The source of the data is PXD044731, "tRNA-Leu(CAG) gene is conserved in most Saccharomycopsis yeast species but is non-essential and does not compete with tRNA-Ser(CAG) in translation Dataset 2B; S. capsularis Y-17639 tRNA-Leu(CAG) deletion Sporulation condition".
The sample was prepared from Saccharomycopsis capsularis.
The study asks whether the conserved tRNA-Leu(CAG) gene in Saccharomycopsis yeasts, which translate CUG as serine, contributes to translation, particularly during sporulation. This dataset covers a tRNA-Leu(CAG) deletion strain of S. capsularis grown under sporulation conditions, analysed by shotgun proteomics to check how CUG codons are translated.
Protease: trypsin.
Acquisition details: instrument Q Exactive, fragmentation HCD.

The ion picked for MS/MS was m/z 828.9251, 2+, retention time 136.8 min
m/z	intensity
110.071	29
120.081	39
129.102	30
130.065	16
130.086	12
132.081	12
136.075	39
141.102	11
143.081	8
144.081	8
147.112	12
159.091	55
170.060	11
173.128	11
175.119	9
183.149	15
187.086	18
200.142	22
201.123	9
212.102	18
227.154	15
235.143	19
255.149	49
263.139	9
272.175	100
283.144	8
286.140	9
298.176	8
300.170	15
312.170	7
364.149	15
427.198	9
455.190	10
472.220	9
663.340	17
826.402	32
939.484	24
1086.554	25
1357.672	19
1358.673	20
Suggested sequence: WIGDVFLYTTATNR, 99%
PTMs: none; Molecular formula: C77H113N19O22; Monoisotopic mass: 1655.8308 Da; Share of listed intensity explained: 51%; Bonds covered: 7 of 13; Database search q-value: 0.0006; Protein: Coatomer subunit beta' (DASC09_005770, A0AAV5QET5); Precursor neutral mass: 1655.836 Da
Assigned peaks: 120.081 = imm. F, 136.075 = imm. Y, 159.091 = imm. W, 175.119 = y1+, 272.175 = a2+, 286.140 = int(IGD), 300.170 = b2+, 472.220 = b4+, 663.340 = y6+, 826.402 = y7+, 939.484 = y8+, 1086.554 = y9+, 1357.672 = y12+, 1358.673 = y12+ iso1